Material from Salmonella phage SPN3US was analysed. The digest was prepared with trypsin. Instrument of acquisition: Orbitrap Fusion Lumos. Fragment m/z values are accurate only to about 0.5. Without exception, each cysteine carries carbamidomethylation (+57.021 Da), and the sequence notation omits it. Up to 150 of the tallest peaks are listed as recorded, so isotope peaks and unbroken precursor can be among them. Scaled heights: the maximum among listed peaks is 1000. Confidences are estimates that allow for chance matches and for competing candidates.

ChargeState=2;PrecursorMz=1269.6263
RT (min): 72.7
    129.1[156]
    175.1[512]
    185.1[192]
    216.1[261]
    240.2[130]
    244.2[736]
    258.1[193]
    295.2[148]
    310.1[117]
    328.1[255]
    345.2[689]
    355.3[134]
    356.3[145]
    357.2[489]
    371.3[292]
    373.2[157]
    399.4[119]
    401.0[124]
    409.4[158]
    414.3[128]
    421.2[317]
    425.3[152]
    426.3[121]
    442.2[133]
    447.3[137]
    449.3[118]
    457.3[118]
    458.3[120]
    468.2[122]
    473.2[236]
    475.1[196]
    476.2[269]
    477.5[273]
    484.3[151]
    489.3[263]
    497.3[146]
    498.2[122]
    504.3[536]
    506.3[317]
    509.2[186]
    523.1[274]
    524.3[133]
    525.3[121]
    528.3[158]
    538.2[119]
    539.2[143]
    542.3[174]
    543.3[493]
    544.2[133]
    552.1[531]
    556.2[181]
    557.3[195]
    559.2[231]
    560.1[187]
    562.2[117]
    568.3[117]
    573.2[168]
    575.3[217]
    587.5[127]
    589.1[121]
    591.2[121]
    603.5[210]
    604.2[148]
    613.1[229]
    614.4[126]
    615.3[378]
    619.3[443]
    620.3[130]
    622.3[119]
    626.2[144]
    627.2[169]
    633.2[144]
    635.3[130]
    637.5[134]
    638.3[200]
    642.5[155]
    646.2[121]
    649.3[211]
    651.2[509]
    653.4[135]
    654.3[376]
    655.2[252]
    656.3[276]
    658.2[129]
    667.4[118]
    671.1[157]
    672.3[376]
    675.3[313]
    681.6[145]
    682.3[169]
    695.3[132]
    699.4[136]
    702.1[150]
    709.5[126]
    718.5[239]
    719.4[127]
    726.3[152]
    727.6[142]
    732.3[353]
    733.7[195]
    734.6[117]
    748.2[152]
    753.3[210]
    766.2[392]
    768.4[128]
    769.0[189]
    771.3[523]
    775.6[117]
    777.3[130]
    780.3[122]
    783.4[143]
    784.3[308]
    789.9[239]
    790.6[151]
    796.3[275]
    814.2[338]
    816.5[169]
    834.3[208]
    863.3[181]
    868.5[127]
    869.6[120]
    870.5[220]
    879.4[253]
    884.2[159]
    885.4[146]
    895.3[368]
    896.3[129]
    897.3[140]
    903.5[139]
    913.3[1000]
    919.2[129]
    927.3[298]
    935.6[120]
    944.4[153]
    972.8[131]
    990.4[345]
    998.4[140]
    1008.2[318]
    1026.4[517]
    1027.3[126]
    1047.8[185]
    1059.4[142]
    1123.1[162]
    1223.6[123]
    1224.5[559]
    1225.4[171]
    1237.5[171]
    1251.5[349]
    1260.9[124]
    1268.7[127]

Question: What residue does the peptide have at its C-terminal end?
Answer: That is arginine (R).

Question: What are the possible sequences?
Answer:
- SQEVDLVVTTNQPHSLDCLNLR (0.90)

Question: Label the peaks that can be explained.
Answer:
175.1 → y1
675.3 → y5
903.5 → y7
990.4 → y8
1224.5 → y10
784.3 → y13(2+)
216.1 → b2
345.2 → b3
559.2 → b5
672.3 → b6
771.3 → b7
870.5 → b8
497.3 → y4-18
328.1 → b3-17
654.3 → b6-18
753.3 → b7-18
1225.4 → y10 M+1

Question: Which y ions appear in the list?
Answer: y1, y5, y7, y8, y10 and y13.

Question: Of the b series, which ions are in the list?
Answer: b2, b3, b5, b6, b7 and b8.

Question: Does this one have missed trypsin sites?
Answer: There are none.